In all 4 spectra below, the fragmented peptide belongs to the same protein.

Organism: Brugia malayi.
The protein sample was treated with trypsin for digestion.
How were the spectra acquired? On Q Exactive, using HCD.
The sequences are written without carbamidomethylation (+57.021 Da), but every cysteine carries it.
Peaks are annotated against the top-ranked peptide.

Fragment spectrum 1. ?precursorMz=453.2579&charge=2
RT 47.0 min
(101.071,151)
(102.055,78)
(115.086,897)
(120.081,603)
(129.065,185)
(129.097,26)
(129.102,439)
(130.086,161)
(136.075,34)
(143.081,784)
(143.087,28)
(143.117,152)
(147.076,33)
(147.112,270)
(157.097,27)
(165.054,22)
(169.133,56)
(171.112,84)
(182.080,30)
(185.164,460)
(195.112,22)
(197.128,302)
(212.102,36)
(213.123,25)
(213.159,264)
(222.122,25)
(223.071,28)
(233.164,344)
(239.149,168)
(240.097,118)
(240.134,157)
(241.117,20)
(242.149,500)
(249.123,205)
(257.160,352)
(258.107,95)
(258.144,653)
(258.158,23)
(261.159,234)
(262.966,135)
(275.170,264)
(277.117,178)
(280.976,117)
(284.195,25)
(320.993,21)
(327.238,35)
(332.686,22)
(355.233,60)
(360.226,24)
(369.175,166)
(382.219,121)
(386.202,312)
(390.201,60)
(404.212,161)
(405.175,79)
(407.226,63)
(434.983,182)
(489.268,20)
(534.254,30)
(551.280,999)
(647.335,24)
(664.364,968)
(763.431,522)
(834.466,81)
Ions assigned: 147.11 -> y1 +K, 275.17 -> y2 +Q, 404.21 -> y3 +E, 551.28 -> y4 +F, 664.36 -> y5 +L, 332.69 -> y5^2, 763.43 -> y6 +V, 382.22 -> y6^2, 834.47 -> y7 +A, 143.08 -> b2 +AA, 242.15 -> b3 +V, 355.23 -> b4 +L, 129.10 -> y1-H2O, 130.09 -> y1-NH3, 257.16 -> y2-H2O, 258.14 -> y2-NH3, 386.20 -> y3-H2O, 534.25 -> y4-NH3, 647.34 -> y5-NH3, 115.09 -> a2, 327.24 -> a4, 143.12 -> int. AV-CO, 171.11 -> int. AV, 185.16 -> int. VL-CO, 213.16 -> int. VL, 233.16 -> int. LF-CO, 240.10 -> int. EQ-H2O, 249.12 -> int. FE-CO, 258.11 -> int. EQ, 261.16 -> int. LF, 277.12 -> int. FE, 284.20 -> int. AVL, 360.23 -> int. VLF, 390.20 -> int. LFE, 405.18 -> int. FEQ, 489.27 -> int. VLFE, 101.07 -> immonium Q, 102.06 -> immonium E, 120.08 -> immonium F
Proposed sequence: AAVLFEQK
Estimated probability: 99%
Other contenders: none in contention

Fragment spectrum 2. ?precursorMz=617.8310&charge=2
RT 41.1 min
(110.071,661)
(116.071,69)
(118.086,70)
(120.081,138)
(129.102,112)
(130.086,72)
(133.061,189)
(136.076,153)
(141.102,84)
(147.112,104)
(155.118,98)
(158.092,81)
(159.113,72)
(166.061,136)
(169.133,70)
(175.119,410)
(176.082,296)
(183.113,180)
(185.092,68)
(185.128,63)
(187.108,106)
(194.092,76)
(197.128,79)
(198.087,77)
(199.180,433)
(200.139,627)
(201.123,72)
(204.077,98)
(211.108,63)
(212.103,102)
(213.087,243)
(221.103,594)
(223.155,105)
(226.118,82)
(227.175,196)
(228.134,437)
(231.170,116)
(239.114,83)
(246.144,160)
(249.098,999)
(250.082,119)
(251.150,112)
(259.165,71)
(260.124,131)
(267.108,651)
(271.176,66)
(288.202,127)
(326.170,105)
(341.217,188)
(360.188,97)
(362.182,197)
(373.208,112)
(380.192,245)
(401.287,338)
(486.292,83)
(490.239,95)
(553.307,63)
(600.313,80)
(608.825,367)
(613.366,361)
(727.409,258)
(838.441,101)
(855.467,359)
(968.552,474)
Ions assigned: 175.12 -> y1 +R, 288.20 -> y2 +L, 401.29 -> y3 +I, 613.37 -> y5 +PD, 727.41 -> y6 +N, 855.47 -> y7 +Q, 968.55 -> y8 +L, 553.31 -> y9^2 +H, 267.11 -> b2 +EH, 380.19 -> b3 +L, 158.09 -> y1-NH3, 271.18 -> y2-NH3, 838.44 -> y7-NH3, 249.10 -> b2-H2O, 362.18 -> b3-H2O, 490.24 -> b4-H2O, 239.11 -> a2, 608.83 -> precursor-H2O^2, 185.09 -> int. PD-CO, 199.18 -> int. IL-CO, 212.10 -> int. NP, 213.09 -> int. PD, 223.16 -> int. HL-CO, 227.18 -> int. IL, 251.15 -> int. HL, 326.17 -> int. PDI, 110.07 -> immonium H
Proposed sequence: EHLQNPDILR
Estimated probability: 99%
Other contenders: none in contention

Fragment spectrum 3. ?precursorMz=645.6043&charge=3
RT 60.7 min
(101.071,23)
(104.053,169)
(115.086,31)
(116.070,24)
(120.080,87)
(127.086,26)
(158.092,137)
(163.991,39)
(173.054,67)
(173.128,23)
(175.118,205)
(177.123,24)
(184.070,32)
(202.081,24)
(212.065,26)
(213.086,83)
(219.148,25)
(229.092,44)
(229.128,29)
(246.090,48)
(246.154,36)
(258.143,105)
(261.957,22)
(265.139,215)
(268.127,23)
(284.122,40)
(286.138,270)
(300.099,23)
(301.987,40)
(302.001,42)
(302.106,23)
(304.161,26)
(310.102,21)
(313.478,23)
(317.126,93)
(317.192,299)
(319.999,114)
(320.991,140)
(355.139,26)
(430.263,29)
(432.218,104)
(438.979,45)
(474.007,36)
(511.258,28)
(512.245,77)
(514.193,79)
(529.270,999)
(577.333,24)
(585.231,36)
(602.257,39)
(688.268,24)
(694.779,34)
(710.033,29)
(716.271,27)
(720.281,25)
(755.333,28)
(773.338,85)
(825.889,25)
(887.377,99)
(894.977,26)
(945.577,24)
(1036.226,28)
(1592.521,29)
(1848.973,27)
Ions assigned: 175.12 -> y1 +R, 246.15 -> y2 +A, 317.19 -> y3 +A, 432.22 -> y4 +D, 529.27 -> y5 +P, 265.14 -> y5^2, 773.34 -> y7 +ED, 887.38 -> y8 +N, 173.05 -> b2 +DG, 286.14 -> b3 +L, 602.26 -> b6 +MNA, 158.09 -> y1-NH3, 229.13 -> y2-NH3, 511.26 -> y5-H2O, 512.25 -> y5-NH3, 755.33 -> y7-H2O, 268.13 -> b3-H2O, 514.19 -> b5-NH3, 585.23 -> b6-NH3, 716.27 -> b7-NH3, 258.14 -> a3, 184.07 -> int. SN-H2O, 202.08 -> int. SN, 213.09 -> int. DP, 229.09 -> int. NN, 246.09 -> int. MN, 284.12 -> int. PDA, 317.13 -> int. MNA, 104.05 -> immonium M
Proposed sequence: DGLMNAMSNNNEDPDAAR
Estimated probability: 99%
Other contenders: none in contention

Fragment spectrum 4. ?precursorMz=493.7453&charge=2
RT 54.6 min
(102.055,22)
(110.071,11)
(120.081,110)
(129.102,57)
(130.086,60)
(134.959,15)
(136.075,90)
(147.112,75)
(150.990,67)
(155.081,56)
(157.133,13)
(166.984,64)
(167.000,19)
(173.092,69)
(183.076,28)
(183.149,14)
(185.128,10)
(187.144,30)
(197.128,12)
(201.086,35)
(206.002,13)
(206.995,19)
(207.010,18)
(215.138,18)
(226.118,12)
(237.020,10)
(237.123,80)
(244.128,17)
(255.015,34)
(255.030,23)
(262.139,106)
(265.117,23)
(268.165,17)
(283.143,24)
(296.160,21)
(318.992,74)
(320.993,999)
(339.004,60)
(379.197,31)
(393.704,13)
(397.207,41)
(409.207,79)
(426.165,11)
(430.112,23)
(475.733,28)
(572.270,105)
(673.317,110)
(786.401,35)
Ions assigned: 147.11 -> y1 +K, 262.14 -> y2 +D, 409.21 -> y3 +F, 572.27 -> y4 +Y, 673.32 -> y5 +T, 786.40 -> y6 +L, 393.70 -> y6^2, 201.09 -> b2 +EA, 129.10 -> y1-H2O, 130.09 -> y1-NH3, 244.13 -> y2-H2O, 183.08 -> b2-H2O, 296.16 -> b3-H2O, 397.21 -> b4-H2O, 102.06 -> a1, 173.09 -> a2, 426.17 -> int. YFD, 120.08 -> immonium F, 136.08 -> immonium Y
Proposed sequence: EALTYFDK
Estimated probability: 99%
Other contenders: none in contention

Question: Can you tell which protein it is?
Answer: Stress-induced-phosphoprotein 1 (bma-sti-1, A0A0J9Y4X1).

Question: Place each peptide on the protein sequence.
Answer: AAVLFEQK (45-52), EALTYFDK (97-104), DGLMNAMSNNNEDPDAAR (245-262), EHLQNPDILR (296-305).

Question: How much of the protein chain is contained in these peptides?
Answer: 14% of the sequence (44 out of 319 residues).